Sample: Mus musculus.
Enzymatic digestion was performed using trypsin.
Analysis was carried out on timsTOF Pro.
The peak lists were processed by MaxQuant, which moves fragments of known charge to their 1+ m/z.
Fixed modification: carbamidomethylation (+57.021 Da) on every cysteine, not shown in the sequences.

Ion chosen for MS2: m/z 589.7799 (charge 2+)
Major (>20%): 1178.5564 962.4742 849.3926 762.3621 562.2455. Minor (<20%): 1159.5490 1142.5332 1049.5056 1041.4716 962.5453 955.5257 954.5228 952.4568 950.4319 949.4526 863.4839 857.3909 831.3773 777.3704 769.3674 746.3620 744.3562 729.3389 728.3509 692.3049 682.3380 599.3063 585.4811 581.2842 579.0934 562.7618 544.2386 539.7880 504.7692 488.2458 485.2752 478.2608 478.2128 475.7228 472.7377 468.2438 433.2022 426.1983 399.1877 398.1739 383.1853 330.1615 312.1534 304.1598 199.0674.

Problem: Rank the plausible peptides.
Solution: ESLSK[Lactyl]EEER
Certainty: high, 90%
Competing matches: -

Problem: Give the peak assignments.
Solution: 304.1598 is y2 | 433.2022 is y3 | 562.2455 is y4 | 762.3621 is y5 | 849.3926 is y6 | 962.4742 is y7 | 1049.5056 is y8 | 330.1615 is b3 | 746.3620 is b6 | 544.2386 is y4-18 | 744.3562 is y5-18 | 831.3773 is y6-18 | 472.7377 is y7-18^2+ | 199.0674 is b2-18 | 312.1534 is b3-18 | 399.1877 is b4-18 | 599.3063 is b5-18 | 728.3509 is b6-18 | 857.3909 is b7-18 | 1178.5564 is prec

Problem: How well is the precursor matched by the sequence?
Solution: The expected m/z is 589.7804, making the error -0.9 ppm.

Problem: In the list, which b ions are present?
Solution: b3 and b6.

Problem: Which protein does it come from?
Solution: Iron-sulfur clusters transporter ABCB7, mitochondrial (Abcb7, Q61102), residues 725 to 733.

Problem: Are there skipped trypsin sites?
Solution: Zero.